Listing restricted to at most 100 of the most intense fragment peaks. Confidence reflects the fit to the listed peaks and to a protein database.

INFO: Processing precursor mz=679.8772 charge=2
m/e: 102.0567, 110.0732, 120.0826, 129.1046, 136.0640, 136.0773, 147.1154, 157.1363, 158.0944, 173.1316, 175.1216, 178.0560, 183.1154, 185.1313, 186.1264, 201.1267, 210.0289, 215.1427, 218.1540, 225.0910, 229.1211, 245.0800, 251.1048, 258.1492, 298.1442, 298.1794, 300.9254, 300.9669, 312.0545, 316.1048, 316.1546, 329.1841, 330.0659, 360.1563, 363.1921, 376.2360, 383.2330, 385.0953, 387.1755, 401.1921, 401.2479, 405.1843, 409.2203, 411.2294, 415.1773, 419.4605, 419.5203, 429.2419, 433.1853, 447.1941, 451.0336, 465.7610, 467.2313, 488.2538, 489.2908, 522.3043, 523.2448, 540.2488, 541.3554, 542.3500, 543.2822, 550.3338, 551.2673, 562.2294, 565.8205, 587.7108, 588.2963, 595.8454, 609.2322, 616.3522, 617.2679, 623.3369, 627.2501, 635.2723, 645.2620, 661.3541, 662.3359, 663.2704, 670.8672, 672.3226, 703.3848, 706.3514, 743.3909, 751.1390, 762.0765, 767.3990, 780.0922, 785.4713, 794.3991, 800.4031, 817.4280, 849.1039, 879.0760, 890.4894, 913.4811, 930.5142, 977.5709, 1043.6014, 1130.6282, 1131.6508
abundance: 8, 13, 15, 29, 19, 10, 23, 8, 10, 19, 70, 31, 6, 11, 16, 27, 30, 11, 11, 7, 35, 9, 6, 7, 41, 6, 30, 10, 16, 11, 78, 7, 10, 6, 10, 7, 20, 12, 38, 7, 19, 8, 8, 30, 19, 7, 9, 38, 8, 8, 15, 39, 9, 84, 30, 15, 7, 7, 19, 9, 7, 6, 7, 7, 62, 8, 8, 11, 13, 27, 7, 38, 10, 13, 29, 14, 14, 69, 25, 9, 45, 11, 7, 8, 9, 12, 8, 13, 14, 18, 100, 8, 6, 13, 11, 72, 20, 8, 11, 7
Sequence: IDSILNSKPTDR
Confidence in the match: 99%
PTMs: none; Theoretical neutral mass: 1357.7201 Da; Precursor mass error: +14.5 ppm; Matched intensity: 48%; Bond coverage: 9 of 11; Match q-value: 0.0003; Precursor neutral mass: 1357.740 Da
Fragment ions: y7 817.4280, y4 488.2538, b3 316.1546, y8 930.5142, y1 175.1216, y10++ 565.8205, y6 703.3848, b3-H2O 298.1442, y8++ 465.7610, y11++ 623.3369, b4 429.2419, b2 229.1211, b4-H2O 411.2294, y5 616.3522, a2 201.1267, p-H2O++ 670.8672, a4 401.2479, y7-NH3 800.4031, y9++ 522.3043, y8-NH3 913.4811, y10 1130.6282, y1-NH3 158.0944, y9 1043.6014, y7++ 409.2203

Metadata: Sample conditions: material: bacterial cells; medium: meat simulation medium; time: exponential growth phase. Protease: trypsin. Recorded with HCD fragmentation (instrument: Q Exactive HF-X).